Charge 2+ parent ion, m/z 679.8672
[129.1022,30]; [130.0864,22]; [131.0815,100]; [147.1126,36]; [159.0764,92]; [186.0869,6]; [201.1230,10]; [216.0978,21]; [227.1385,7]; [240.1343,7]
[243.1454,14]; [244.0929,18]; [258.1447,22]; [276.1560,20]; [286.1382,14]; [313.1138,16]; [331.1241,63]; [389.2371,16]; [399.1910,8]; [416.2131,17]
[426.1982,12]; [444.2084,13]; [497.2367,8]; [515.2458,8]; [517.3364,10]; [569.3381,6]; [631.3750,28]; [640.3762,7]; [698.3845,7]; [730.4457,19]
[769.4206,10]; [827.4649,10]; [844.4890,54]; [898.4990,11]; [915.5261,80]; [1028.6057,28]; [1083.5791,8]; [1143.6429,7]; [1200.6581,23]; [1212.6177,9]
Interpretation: SAGDLANVNKLEK
Estimated confidence: near certain, 99%
Modified residues: none | Chemical formula: C57H99N17O21 | Calculated monoisotopic mass: 1357.7201 Da | Backbone bonds with an ion: 11 of 12 | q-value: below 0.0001 | Observed mass: 1357.720 Da | Residues whose order the peaks leave open: S1-A2
Ion assignments: 129.10 y(1)-18, 130.09 y(1)-17, 131.08 a(2), 147.11 y(1), 159.08 b(2), 186.09 int. AN, 216.10 b(3), 243.15 int. NK, 244.09 int. AGD, 258.14 y(2)-18, 276.16 y(2), 286.14 int. GDL, 313.11 b(4)-18, 331.12 b(4), 389.24 y(3), 416.21 a(5), 426.20 b(5)-18, 444.21 b(5), 497.24 b(6)-18, 515.25 b(6), 517.34 y(4), 631.38 y(5), 730.45 y(6), 827.46 y(7)-17, 844.49 y(7), 898.50 y(8)-17, 915.53 y(8), 1028.61 y(9), 1083.58 b(11), 1143.64 y(10), 1200.66 y(11), 1212.62 b(12)

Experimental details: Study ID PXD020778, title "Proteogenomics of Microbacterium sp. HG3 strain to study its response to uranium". The sample was obtained from Microbacterium sp. Sample conditions: strain: HG3. The protein sample was treated with trypsin for digestion. Tandem mass spectra were obtained on Q Exactive HF.